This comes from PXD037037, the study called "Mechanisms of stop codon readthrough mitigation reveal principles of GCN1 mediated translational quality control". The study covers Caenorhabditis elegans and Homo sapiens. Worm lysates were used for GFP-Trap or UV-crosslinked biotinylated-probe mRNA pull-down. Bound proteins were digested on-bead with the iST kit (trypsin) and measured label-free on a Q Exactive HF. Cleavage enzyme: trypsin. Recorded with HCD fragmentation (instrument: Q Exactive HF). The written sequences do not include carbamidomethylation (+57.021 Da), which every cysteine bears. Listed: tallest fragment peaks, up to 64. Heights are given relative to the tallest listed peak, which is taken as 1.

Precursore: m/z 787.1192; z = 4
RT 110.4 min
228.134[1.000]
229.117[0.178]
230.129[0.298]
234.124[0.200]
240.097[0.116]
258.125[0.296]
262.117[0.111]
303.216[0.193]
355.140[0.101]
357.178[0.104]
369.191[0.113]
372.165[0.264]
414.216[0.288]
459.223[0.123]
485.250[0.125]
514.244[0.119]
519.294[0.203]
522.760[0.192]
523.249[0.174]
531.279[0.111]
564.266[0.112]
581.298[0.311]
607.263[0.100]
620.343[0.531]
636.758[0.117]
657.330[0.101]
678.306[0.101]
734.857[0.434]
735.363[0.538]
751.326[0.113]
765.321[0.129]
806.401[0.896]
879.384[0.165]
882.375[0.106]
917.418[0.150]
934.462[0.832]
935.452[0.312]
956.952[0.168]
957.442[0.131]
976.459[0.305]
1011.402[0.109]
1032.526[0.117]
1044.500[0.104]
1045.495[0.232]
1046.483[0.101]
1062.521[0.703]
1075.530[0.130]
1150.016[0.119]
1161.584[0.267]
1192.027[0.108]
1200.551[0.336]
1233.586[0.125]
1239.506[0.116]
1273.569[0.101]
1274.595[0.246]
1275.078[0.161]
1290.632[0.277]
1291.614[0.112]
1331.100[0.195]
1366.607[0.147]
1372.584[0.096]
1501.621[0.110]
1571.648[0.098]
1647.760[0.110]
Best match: NIWANFTEEQHQEEVEVQQADTSERK 99%
Chemical formula: C133H201N39O50; Calculated monoisotopic mass: 3144.4384 Da; Bond coverage: 17 of 25; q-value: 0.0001; From protein: Staphylococcal nuclease domain-containing protein 1 (tsn-1, Q19328); Residues: 664-689; Measured neutral mass: 3144.448 Da
Assigned peaks:
303.216 → y2
519.294 → y4
620.343 → y5
735.363 → y6
806.401 → y7
934.462 → y8
1062.521 → y9
1161.584 → y10
581.298 → y10^2
1290.632 → y11
1647.760 → y14
956.952 → y16^2
1150.016 → y19^2
1200.551 → y20^2
1331.100 → y22^2
1366.607 → y23^2
228.134 → b2
414.216 → b3
485.250 → b4
976.459 → b8
917.418 → y8-NH3
459.223 → y8-NH3^2
1044.500 → y9-H2O
1045.495 → y9-NH3
522.760 → y9-H2O^2
523.249 → y9-NH3^2
1192.027 → y20-NH3^2
229.117 → int(EV)
230.129 → int(WA-CO)
234.124 → int(NF-CO)
258.125 → int(WA)
262.117 → int(NF)
357.178 → int(EVQ)
372.165 → int(WAN)